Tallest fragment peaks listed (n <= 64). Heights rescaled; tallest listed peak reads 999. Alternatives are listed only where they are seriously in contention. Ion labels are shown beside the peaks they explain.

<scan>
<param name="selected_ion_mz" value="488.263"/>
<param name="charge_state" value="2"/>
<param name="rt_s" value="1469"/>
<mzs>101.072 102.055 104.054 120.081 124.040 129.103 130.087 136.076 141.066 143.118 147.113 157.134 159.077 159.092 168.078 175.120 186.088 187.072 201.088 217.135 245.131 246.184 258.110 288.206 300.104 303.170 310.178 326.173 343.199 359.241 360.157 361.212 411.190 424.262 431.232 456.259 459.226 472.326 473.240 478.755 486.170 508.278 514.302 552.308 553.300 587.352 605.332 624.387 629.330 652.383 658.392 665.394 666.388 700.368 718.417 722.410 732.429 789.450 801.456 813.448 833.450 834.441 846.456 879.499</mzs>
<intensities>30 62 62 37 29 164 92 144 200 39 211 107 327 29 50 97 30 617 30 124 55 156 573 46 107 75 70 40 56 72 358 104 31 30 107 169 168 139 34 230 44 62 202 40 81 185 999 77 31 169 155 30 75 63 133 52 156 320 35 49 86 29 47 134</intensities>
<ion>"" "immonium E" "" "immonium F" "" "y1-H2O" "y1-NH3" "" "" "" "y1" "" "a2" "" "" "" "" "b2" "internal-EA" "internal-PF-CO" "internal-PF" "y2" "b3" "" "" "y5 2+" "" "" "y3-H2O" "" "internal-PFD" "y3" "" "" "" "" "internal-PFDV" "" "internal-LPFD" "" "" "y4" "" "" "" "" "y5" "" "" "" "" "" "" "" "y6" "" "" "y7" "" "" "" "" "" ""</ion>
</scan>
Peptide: GEALPFDVK, near certain, 99%
PTMs: none
Monoisotopic mass: 974.5073 Da
Explained intensity: 57%
Bonds covered: 7 of 8
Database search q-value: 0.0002
Measured neutral mass: 974.511 Da
Stretches of unproven order: G1-E2
Probable second peptide in the scan: RGEIPVLADPELR (3+, m/z 488.95): 175.12 = y1; 288.21 = y2; 456.26 = b4; 514.30 = y4; 629.33 = y5; 652.38 = b6; 700.37 = y6; 813.45 = y7

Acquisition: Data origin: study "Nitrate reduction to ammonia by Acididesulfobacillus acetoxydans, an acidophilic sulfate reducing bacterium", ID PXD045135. Organism(s): Acididesulfobacillus acetoxydans. Sample conditions: strain: DSM 29876; material: cells; medium: anoxic basal medium with glycerol and yeast extract; time: mid-exponential phase; treatment: nitrate as electron acceptor (20 mM nitrate). enzyme=trypsin. Acquisition details: instrument Orbitrap Exploris 480, fragmentation HCD.